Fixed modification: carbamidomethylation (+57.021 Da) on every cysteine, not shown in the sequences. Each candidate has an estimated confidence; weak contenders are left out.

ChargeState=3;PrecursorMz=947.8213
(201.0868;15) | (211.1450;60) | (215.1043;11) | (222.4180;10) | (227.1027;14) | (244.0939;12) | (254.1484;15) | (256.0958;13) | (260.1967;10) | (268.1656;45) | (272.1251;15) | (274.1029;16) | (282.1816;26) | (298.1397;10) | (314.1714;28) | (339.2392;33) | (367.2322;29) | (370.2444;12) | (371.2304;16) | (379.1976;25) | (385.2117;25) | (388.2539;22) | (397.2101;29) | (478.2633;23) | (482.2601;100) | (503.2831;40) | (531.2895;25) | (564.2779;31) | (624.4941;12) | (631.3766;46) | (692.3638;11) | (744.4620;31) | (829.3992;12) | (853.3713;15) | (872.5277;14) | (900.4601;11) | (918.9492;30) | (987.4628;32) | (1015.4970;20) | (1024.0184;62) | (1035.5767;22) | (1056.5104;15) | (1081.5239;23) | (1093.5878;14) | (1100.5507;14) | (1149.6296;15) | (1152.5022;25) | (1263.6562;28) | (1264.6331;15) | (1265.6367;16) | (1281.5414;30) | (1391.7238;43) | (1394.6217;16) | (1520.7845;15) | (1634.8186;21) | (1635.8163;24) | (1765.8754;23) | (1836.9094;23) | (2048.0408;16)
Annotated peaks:
260.20,y2 +LK
388.25,y3 +Q
503.28,y4 +D
631.38,y5 +K
744.46,y6 +I
872.53,y7 +Q
1035.58,y8 +Y
1149.63,y9 +N
1263.66,y10 +N
1391.72,y12 +GA
1520.78,y13 +E
1634.82,y14 +N
1765.88,y15 +M
1836.91,y16 +A
918.95,y16^2
1024.02,y18^2 +PI
1081.52,y19^2 +D
1264.63,y23^2
314.17,b3 +LAE
370.24,y3-H2O
371.23,y3-NH3
1015.50,y18-NH3^2
268.17,int. PLG
272.13,int. GVD
282.18,int. PIA
298.14,int. AEP
367.23,int. PLGV
385.21,int. LGVD
397.21,int. EPLG
482.26,int. PLGVD
1635.82,y14 iso1
Rank 1: LAEPLGVDPIAMNEGANNYQIKDQLK
Reliability: 0.99
Calculated mass: 2840.4378 Da; Mass error: +1.5 ppm; Explained intensity: 61%; Bond coverage: 17 of 25; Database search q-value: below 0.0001; Taxon: Cupriavidus metallidurans; Residues whose order the peaks leave open: L1-E3, P4-V7, P9-I10, G15-A16, L25-K26

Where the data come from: Sample from Cupriavidus metallidurans CH34. Sample details: medium: Tris-buffered mineral salt medium with sodium gluconate. enzyme=trypsin. Which instrument and fragmentation? Orbitrap Exploris 480 and HCD.